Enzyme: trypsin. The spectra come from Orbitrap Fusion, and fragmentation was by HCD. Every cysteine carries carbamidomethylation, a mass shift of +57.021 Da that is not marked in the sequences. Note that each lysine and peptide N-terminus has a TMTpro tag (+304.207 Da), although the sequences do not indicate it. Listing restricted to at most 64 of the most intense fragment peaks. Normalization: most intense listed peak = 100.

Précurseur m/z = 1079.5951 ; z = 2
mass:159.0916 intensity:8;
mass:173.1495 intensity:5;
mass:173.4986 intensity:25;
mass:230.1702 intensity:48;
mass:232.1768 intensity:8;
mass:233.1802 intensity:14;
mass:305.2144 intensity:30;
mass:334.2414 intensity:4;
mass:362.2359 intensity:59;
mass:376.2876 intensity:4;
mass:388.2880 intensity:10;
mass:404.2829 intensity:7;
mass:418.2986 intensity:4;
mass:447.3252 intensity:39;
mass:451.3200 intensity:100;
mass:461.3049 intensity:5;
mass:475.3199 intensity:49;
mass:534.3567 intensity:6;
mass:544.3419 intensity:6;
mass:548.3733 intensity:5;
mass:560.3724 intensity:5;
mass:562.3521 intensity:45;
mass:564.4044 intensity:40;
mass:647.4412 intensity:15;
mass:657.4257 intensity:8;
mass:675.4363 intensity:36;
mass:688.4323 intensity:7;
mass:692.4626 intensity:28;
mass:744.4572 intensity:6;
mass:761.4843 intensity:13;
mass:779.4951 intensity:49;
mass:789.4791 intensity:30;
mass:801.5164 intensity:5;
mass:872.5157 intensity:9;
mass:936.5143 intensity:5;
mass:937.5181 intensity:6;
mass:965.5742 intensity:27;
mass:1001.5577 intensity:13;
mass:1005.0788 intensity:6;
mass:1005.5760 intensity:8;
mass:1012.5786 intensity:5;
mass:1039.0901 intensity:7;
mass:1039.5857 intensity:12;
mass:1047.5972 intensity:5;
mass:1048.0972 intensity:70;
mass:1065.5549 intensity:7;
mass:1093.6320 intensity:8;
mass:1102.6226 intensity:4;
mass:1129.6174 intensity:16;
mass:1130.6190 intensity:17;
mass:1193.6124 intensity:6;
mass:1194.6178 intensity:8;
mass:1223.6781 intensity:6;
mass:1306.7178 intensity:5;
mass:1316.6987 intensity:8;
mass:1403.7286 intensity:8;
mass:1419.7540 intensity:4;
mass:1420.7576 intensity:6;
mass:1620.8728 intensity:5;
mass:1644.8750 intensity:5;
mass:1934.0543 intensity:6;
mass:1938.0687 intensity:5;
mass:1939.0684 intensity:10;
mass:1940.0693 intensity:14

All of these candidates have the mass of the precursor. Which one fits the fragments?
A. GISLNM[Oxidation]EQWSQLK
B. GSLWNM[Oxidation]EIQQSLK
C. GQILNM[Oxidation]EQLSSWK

A, that is, GISLNM[Oxidation]EQWSQLK. b and y ions that find a matching peak: 14 for A, 5 for B and 2 for C.

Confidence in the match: firm, 99%
Ions assigned:
  451.3200 y1
  564.4044 y2
  692.4626 y3
  779.4951 y4
  965.5742 y5
  1093.6320 y6
  362.2359 b1
  475.3199 b2
  562.3521 b3
  675.4363 b4
  789.4791 b5
  936.5143 b6
  1065.5549 b7
  1193.6124 b8
  761.4843 y4-H2O
  1419.7540 y9-CH4SO
  544.3419 b3-H2O
  657.4257 b4-H2O
  872.5157 b6-CH4SO
  1001.5577 b7-CH4SO
  1129.6174 b8-CH4SO
  334.2414 a1
  447.3252 a2
  534.3567 a3
  647.4412 a4
  1047.5972 precursor-CH4SO++
  159.0916 imm W
  305.2144 intact tag
  1130.6190 b8-CH4SO isotope
  1194.6178 b8 isotope
  1420.7576 y9-CH4SO isotope